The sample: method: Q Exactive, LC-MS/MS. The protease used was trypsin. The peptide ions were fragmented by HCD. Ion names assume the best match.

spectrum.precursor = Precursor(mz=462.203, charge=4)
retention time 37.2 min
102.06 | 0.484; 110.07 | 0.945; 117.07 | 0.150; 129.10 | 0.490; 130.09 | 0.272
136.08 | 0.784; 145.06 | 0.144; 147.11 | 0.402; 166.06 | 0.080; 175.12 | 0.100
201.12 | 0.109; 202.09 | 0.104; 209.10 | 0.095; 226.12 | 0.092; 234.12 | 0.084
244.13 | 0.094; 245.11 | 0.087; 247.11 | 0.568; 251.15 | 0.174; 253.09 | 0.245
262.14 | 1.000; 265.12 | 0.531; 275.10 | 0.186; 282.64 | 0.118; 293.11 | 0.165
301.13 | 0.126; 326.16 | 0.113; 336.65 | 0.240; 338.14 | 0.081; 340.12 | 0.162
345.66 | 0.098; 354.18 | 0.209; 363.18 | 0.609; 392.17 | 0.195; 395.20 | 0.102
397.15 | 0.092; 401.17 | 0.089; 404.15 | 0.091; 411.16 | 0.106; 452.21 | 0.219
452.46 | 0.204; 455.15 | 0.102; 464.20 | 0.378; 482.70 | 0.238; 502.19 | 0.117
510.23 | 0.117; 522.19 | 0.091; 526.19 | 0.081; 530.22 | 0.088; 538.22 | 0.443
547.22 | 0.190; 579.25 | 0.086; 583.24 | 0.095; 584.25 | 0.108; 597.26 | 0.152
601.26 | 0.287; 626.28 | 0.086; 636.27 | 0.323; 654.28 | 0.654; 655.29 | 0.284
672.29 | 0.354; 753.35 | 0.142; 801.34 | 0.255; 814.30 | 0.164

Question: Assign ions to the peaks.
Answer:
ion	m/z
y1	147.11
y2	262.14
y4	464.20
y5	601.26
y5^2	301.13
y6	672.29
y6^2	336.65
y7	801.34
y7^2	401.17
y8^2	482.70
y9^2	547.22
y14^3	530.22
b2	145.06
b4	395.20
b5	510.23
b6	597.26
b7	654.28
b8	753.35
y1-H2O	129.10
y1-NH3	130.09
y2-H2O	244.13
y2-NH3	245.11
y5-H2O	583.24
y7-H2O^2	392.17
y9-H2O^2	538.22
b6-H2O	579.25
b7-H2O	636.27
a2	117.07
internal SL	201.12
internal AH	209.10
internal LH	251.15
internal HD	253.09
internal EY-CO	265.12
internal EY-H2O	275.10
internal EY	293.11
internal EAH	338.14
internal HDS	340.12
internal HDSG	397.15
internal AHSD	411.16
internal HSDD	455.15
imm E	102.06
imm H	110.07
imm Y	136.08

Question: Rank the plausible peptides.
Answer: GSLHDSGVEYEAHSDDK (prob. 0.99)

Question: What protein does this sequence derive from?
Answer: Sodium-coupled neutral amino acid transporter 4 (SLC38A4, Q969I6), residues 304 to 320.

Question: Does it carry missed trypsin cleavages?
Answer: None.